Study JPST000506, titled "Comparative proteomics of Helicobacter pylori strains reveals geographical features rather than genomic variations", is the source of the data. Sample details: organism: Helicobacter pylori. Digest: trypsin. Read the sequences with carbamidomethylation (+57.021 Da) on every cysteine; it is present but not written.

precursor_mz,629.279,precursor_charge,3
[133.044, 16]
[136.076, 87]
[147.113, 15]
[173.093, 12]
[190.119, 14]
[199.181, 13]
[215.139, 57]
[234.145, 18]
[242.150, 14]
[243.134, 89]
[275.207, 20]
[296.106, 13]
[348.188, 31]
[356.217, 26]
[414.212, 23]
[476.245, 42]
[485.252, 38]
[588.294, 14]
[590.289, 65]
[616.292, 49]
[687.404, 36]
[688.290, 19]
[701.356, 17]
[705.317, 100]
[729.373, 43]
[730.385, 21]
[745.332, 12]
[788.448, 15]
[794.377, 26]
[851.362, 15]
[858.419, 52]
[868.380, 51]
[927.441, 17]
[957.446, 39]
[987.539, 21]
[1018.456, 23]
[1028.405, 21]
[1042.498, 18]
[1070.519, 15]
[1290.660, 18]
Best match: IYHAMLECYDNGANSK
Estimated confidence: firm, 99%
Mods: only the fixed ones
Chemical formula: C80H120N22O27S2
Calculated mass: 1884.8135 Da
Bonds covered: 12 of 15
Order not fixed by the main ion series: I1-H3, G12-A13
Ion assignments: 133.044: immonium C(cam) | 136.076: immonium Y | 147.113: y1+ | 215.139: internal-LE-CO | 234.145: y2+ | 243.134: internal-LE | 348.188: y3+ | 414.212: b3+ | 476.245: y5+ | 485.252: b4+ | 588.294: a5+ | 590.289: y6+ | 616.292: b5+ | 688.290: y7-NH3+ | 705.317: y7+ | 729.373: b6+ | 851.362: y8-NH3+ | 858.419: b7+ | 868.380: y8+ | 1018.456: b8+ | 1028.405: y9+